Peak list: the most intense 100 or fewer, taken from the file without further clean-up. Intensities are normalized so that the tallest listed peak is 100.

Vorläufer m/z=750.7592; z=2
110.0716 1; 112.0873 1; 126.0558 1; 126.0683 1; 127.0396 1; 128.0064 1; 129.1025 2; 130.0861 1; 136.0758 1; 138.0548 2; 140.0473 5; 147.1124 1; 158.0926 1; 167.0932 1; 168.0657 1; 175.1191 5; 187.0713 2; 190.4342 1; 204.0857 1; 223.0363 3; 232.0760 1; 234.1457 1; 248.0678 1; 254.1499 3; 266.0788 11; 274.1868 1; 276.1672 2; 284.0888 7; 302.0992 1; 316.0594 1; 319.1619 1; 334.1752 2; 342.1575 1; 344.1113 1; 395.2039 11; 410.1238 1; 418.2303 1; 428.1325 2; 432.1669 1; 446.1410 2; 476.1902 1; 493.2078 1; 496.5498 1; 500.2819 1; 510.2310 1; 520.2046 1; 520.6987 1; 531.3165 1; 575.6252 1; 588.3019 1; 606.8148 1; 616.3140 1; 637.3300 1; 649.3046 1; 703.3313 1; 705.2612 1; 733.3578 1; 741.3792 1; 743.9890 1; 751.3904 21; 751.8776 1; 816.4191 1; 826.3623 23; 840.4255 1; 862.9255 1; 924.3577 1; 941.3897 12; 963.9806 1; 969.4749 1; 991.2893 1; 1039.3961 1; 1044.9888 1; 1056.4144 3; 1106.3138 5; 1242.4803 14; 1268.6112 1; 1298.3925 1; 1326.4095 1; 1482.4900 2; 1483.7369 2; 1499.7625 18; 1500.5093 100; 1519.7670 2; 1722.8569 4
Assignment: C(pyrocam)DGEDDC(cam)RDGYR
Match probability: 75%
Precursor neutral mass: 1499.504 Da
Annotation: 112.0873 (R-NH3 immonium) | 136.0758 (Y immonium) | 158.0926 (y1-NH3) | 175.1191 (y1) | 284.0888 (int DGE-H2O) | 302.0992 (int DGE) | 316.0594 (b3) | 395.2039 (y3) | 432.1669 (int DC(cam)R) | 493.2078 (y4-NH3) | 510.2310 (y4) | 649.3046 (y5-NH3) | 826.3623 (y6) | 924.3577 (y7-NH3) | 941.3897 (y7) | 991.2893 (b8) | 1039.3961 (y8-NH3) | 1056.4144 (y8) | 1106.3138 (b9) | 1242.4803 (y10) | 1326.4095 (b11) | 1500.5093 (parent)

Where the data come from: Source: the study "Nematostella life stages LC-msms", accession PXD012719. Species of origin: Nematostella vectensis. Proteolysis was carried out with trypsin. MS/MS acquired on Q Exactive. Fragment m/z values are singly charged equivalents where a charge could be assigned, and as recorded otherwise.